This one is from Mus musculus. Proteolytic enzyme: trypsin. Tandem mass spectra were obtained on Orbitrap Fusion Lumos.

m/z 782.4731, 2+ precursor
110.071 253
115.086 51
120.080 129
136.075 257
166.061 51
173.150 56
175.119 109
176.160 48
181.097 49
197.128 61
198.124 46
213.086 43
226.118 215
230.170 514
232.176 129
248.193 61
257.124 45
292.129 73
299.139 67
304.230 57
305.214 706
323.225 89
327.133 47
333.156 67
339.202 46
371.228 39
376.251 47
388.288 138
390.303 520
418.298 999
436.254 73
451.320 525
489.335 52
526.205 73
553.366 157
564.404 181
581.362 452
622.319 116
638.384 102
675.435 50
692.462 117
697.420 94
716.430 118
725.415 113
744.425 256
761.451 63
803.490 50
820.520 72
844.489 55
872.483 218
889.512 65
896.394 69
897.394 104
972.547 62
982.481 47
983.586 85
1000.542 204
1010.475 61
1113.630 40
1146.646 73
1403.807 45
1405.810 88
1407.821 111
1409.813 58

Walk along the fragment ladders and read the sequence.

The uncharged mass of the precursor at m/z 782.4731 (2+) is 1562.932 Da.

y ions in order from the C-terminus, measured from water plus a proton (19.018):
y1 451.320: +432.302 = K(+304.21)
y2 564.404: +113.084 = L/I
y3 692.462: +128.058 = Q
y4 820.520: +128.058 = Q
y5 983.586: +163.066 = Y
y6 1146.646: +163.060 = Y
MH+ - last y ion: 417.29 = L/I with the terminal +304.21

b series, reading in from the N-terminus, initial value a proton (1.007):
b1 418.298: +417.291 = L/I with the terminal +304.21
b2 581.362: +163.064 = Y
b3 744.425: +163.063 = Y
b4 872.483: +128.058 = Q
b5 1000.542: +128.059 = Q
b6 1113.630: +113.088 = L/I
Last b ion to whole peptide (MH+, less water): 432.30 = K(+304.21)

The matched peptide is (tmtpro)-LYYQQLK(tmtpro), calculated mass 1562.932 Da. The ladders do not distinguish L from I.

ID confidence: 0.99
Identified fragments: 136.075 -> Y immonium, 257.124 -> int(QQ), 292.129 -> int(YQ), 299.139 -> int(YY-CO), 305.214 -> tag ion, 327.133 -> int(YY), 390.303 -> a1, 418.298 -> b1, 451.320 -> y1, 553.366 -> a2, 564.404 -> y2, 581.362 -> b2, 675.435 -> y3-NH3, 692.462 -> y3, 716.430 -> a3, 744.425 -> b3, 803.490 -> y4-NH3, 820.520 -> y4, 844.489 -> a4, 872.483 -> b4, 972.547 -> a5, 983.586 -> y5, 1000.542 -> b5, 1113.630 -> b6, 1146.646 -> y6